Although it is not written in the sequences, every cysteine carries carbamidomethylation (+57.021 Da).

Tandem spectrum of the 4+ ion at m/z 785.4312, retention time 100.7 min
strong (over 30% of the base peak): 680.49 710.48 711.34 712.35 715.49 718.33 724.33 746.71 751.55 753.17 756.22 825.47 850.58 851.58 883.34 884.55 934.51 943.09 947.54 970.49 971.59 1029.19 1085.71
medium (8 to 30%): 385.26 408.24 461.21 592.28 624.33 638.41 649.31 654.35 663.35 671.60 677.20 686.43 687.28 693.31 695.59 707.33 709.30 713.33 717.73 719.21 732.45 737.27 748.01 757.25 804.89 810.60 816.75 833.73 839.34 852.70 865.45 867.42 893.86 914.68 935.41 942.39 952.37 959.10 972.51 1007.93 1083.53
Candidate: DLRPGVLVKSLKLQTPFYLSTASYGHFT
Match probability: 99%
Modifications: none; Elemental formula: C147H228N36O40; Theoretical neutral mass: 3137.6914 Da; Observed mass: 3137.696 Da
Assigned peaks: y4 at 461.21 | y5 at 624.33 | y6 at 711.34 | y8 at 883.34 | y9 at 970.49 | y10 at 1083.53 | b3 at 385.26 | b6 at 638.41 | b7 at 751.55 | b8 at 850.58 | b13^2 at 710.48 | b15^2 at 825.47 | b17^2 at 947.54 | b20^3 at 753.17 | y6-H2O at 693.31 | y8-H2O at 865.45 | y9 13C at 971.59

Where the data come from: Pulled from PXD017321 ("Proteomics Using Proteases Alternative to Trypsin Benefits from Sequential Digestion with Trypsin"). Sample species: Schizosaccharomyces pombe OY26. Spectra were acquired by CID fragmentation; the instrument was LTQ Orbitrap Elite. Fragment tolerance: 0.5 m/z.